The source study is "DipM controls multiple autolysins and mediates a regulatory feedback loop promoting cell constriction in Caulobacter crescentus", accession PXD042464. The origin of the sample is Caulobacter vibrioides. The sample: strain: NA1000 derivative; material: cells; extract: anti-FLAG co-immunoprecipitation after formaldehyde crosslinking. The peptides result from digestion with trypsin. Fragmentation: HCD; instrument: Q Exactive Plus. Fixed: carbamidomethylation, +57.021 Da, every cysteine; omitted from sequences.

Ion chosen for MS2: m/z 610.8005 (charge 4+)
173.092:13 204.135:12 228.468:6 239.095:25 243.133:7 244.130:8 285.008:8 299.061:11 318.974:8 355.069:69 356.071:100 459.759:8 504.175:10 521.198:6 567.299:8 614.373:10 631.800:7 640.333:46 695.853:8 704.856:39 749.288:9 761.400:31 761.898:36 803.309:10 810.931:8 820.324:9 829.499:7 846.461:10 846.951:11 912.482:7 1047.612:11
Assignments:
m/z 204.135: y2 +GK
m/z 459.759: y8^2+
m/z 640.333: y11^2+ +FVD
m/z 704.856: y12^2+ +E
m/z 761.400: y13^2+ +I
m/z 810.931: y14^2+ +V
m/z 846.461: y15^2+ +A
m/z 521.198: b5
m/z 749.288: b7 +PM
m/z 820.324: b8 +A
m/z 695.853: y12-H2O^2+
m/z 504.175: b5-NH3
m/z 803.309: b8-NH3
m/z 761.898: y13^2+ M+1
Sequences that fit:
* YGDNAPMAVIEFVDRDVSEKGK [fairly confident]
Modified residues: none
Intensity explained: 43%
Source protein: Large ribosomal subunit protein bL17 (rplQ, B8H4G0)
Position in protein: 104-125
Species: Caulobacter vibrioides
Observed mass: 2439.173 Da
Order not shown by the fragments: Y1-A5, P6-M7, F12-D14, R15-K20, G21-K22